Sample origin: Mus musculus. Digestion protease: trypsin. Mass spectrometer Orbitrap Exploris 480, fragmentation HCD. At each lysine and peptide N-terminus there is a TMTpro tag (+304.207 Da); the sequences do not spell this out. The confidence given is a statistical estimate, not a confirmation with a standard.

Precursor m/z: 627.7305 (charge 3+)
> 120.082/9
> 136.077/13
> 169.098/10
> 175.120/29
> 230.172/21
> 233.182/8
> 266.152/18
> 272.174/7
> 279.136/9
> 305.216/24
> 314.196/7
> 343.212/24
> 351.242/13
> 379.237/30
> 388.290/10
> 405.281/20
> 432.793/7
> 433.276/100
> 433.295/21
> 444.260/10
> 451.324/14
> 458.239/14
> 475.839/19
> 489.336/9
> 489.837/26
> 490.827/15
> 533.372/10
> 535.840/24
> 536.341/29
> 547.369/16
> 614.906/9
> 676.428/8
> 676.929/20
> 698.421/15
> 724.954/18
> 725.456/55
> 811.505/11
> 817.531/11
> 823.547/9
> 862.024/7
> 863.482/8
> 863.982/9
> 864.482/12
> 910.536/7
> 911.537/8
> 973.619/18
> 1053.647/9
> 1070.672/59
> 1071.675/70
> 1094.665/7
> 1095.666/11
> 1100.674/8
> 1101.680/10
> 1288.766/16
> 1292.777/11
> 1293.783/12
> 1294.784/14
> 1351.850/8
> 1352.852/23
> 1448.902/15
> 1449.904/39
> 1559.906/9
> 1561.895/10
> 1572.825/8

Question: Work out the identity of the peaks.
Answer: 433.28 [b1], 1071.68 [y7 isotope], 1070.67 [y7], 379.24 [internal PPAL], 175.12 [y1], 536.34 [y7(2+) isotope], 305.22 [tag ion], 535.84 [y7(2+)], 405.28 [a1], 724.95 [y11(2+)], 266.15 [internal PPA], 973.62 [y6], 698.42 [b4], 1448.90 [y11], 811.51 [b5], 444.26 [y4], 1053.65 [y7-NH3], 1351.85 [y10], 676.43 [y10(2+)]

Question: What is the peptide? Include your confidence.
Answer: QPPALPPKPTAR
Posterior probability: 0.99

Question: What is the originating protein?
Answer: Isoform 3 of Phosphatase and actin regulator 1 (Phactr1, Q2M3X8-3), residues 266 to 277.

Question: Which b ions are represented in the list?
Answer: b1, b4 and b5.

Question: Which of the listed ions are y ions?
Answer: y1, y4, y6, y7, y10 and y11.